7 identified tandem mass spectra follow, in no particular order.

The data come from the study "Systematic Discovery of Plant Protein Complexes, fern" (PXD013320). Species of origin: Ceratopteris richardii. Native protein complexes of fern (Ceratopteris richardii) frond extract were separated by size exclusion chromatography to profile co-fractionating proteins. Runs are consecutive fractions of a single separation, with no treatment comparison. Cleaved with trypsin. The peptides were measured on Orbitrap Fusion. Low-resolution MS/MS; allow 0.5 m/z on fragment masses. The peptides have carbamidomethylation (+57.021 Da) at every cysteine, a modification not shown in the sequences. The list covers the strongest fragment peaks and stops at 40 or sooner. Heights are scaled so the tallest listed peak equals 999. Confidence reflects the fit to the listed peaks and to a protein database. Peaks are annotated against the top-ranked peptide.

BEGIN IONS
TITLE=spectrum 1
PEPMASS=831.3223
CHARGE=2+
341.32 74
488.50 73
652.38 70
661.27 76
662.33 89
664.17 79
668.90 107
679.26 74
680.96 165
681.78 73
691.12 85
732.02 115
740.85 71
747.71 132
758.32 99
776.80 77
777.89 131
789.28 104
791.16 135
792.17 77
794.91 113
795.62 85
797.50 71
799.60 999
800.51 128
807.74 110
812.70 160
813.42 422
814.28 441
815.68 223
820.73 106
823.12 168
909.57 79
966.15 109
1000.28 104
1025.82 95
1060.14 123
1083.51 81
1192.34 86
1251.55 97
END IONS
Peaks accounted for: 747.71 [y5], 680.96 [y10++]
Rank 1: WDVM(+15.99)DHDNYYCK, probability 0.90
Modifications: oxidation on M4
Theoretical neutral mass: 1660.6286 Da
Matched intensity: 5%
Measured neutral mass: 1660.630 Da

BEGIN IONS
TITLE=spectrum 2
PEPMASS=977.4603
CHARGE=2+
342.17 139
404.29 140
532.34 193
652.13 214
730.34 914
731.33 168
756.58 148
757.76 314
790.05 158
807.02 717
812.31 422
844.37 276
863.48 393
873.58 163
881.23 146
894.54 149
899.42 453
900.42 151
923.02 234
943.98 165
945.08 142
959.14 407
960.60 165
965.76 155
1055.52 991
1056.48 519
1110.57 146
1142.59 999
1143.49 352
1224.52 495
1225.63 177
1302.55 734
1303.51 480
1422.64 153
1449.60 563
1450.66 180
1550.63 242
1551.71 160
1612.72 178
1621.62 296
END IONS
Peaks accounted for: 404.29 [y4], 532.34 [y6 +GA], 730.34 [y8 +PT], 844.37 [y9 +N], 1055.52 [y11 +PN], 1142.59 [y12 +S], 1302.55 [y13 +C], 1449.60 [y14 +F], 1612.72 [y15 +Y], 807.02 [y15++], 863.48 [y16++ +I], 342.17 [b3 +DII], 812.31 [b6 +YFC], 899.42 [b7 +S], 1110.57 [b9 +PN], 1224.52 [b10 +N], 1422.64 [b12 +PT], 1550.63 [b14 +GA], 1621.62 [b15 +A], 881.23 [b7-H2O], 652.13 [b5 or y13++], 731.33 [y8 isotope], 900.42 [b7 isotope], 1056.48 [y11 isotope], 1143.49 [y12 isotope], 1225.63 [b10 isotope], 1303.51 [y13 isotope], 1450.66 [y14 isotope], 1551.71 [b14 isotope]
Rank 1: DIIYFCSPNNPTGAAASR, probability 0.99
Modifications: only the fixed ones
Theoretical neutral mass: 1952.9051 Da
Matched intensity: 83%
Taxon: Ceratopteris richardii
Measured neutral mass: 1952.906 Da

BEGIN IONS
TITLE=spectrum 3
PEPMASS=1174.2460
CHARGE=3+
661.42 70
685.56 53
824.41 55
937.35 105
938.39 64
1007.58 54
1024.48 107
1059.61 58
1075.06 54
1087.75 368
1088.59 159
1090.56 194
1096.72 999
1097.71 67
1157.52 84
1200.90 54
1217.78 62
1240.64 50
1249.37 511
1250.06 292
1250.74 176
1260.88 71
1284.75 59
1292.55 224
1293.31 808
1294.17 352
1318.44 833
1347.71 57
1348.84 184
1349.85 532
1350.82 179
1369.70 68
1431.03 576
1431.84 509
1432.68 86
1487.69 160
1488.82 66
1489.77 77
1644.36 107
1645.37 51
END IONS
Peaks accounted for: 1157.52 [y11], 1369.70 [y13 +PD], 685.56 [y13++], 1087.75 [y21++], 1200.90 [y23++ +LI], 1249.37 [y24++ +P], 1292.55 [y25++ +S], 1348.84 [y26++ +I], 1431.03 [y27++ +Y], 1487.69 [y28++ +L], 661.42 [b6], 824.41 [b7 +Y], 937.35 [b8 +I], 1024.48 [b9 +S], 1347.71 [b12 +PLI], 1090.56 [y31-H2O+++ or y31-NH3+++], 938.39 [b8 isotope]
Rank 1: AYPDTLYISPLIGPDTVSTM(+15.99)PDAAVEAFLDHGK, probability 0.90
Modifications: oxidation on M20
Theoretical neutral mass: 3519.7120 Da
Matched intensity: 34%
Taxon: Ceratopteris richardii
Measured neutral mass: 3519.716 Da

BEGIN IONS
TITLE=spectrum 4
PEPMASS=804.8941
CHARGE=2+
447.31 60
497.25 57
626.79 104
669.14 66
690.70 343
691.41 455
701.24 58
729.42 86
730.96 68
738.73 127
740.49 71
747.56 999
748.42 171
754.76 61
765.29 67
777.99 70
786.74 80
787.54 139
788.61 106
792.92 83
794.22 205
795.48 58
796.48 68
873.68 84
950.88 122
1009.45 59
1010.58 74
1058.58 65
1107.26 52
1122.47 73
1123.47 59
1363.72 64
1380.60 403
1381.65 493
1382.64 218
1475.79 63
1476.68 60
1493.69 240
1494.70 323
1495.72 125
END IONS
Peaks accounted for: 747.56 [y6], 447.31 [b4], 1009.45 [b9], 1122.47 [b10 +L], 1380.60 [b12 +EE], 1493.69 [b13 +L], 1363.72 [b12-NH3], 1475.79 [b13-H2O], 729.42 [b7-H2O or y6-H2O], 748.42 [y6 isotope], 1123.47 [b10 isotope]
Rank 1: TVFVDNADFLEELP, probability 0.90
Modifications: none
Theoretical neutral mass: 1607.7719 Da
Matched intensity: 37%
Taxon: Ceratopteris richardii
Measured neutral mass: 1607.774 Da

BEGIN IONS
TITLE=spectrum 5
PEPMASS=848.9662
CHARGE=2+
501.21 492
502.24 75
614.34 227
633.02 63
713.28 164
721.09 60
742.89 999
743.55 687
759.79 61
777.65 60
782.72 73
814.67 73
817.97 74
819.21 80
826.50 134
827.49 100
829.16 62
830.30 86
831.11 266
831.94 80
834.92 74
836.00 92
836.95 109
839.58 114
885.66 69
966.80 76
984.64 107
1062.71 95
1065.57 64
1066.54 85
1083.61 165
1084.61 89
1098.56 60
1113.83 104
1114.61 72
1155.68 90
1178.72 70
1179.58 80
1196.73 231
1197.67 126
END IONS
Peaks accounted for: 501.21 [y4], 614.34 [y5 +I], 713.28 [y6 +V], 826.50 [y7 +I], 1155.68 [y10 +DTL], 984.64 [b9], 1083.61 [b10 +V], 1196.73 [b11 +I], 1065.57 [b10-H2O], 1066.54 [b10-NH3], 1178.72 [b11-H2O], 1179.58 [b11-NH3], 502.24 [y4 isotope], 1084.61 [b10 isotope], 1197.67 [b11 isotope]
Rank 1: LQNSVDTLIVIPNDR, probability 0.90
Modifications: none
Theoretical neutral mass: 1695.9155 Da
Matched intensity: 37%
Taxon: Ceratopteris richardii
Measured neutral mass: 1695.918 Da

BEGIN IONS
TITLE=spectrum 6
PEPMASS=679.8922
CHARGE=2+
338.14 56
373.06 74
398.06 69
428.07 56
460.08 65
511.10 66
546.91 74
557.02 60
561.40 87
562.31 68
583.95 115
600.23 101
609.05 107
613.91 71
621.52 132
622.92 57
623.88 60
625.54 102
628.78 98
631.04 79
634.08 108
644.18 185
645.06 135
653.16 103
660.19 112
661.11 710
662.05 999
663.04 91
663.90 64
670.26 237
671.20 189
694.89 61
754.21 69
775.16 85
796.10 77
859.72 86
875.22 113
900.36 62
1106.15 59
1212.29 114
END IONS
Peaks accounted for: 373.06 [y3 +LIK], 460.08 [y4 +S], 775.16 [y7 +TLT], 583.95 [b5], 1212.29 [b11]
Rank 1: (+42.01)-AEEIVTLTSLIK, probability 0.90
Modifications: acetylation on the N-terminus
Theoretical neutral mass: 1357.7704 Da
Matched intensity: 9%
Measured neutral mass: 1357.770 Da

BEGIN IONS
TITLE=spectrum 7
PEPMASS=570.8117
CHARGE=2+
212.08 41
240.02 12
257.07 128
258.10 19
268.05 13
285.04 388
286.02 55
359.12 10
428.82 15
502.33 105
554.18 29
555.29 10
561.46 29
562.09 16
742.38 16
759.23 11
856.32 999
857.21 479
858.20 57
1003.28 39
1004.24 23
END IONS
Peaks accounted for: 359.12 [y3 +AIR], 856.32 [y8], 1003.28 [y9 +F], 502.33 [y9++], 285.04 [b2 +HF], 257.07 [a2], 857.21 [y8 isotope], 1004.24 [y9 isotope]
Rank 1: HFPGTLEAIR, probability 0.90
Modifications: none
Theoretical neutral mass: 1139.6087 Da
Matched intensity: 87%
Taxon: Ceratopteris richardii
Measured neutral mass: 1139.609 Da